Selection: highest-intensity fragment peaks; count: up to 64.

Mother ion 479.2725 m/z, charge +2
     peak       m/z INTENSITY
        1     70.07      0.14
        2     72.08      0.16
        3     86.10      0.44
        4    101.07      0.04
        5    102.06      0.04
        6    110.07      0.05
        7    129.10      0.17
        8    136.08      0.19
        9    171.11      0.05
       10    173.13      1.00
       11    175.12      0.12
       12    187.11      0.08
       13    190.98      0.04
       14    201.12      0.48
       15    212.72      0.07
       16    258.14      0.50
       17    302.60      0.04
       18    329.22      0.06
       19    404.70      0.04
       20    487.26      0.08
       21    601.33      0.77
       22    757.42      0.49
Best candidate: TVGVPVTER
Assignment confidence: almost certain, 99%
Alternative assignments: none close
PTMs: none
Calculated monoisotopic mass: 956.5291 Da
Matched intensity: 73%
Backbone bonds with an ion: 4 of 8
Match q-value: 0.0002
Neutral mass: 956.530 Da
Residues whose order the peaks leave open: T1-V2, P5-E8
Fragment matches: 70.07 imm. P | 72.08 imm. V | 102.06 imm. E | 173.13 a2 | 175.12 y1 | 201.12 b2 | 258.14 b3 | 601.33 y5 | 757.42 y7

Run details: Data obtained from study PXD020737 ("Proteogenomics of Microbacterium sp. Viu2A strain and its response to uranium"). Source species: Microbacterium sp. Recorded for this sample: strain: Viu2A. Cleavage enzyme: trypsin. Spectra were acquired on Q Exactive HF.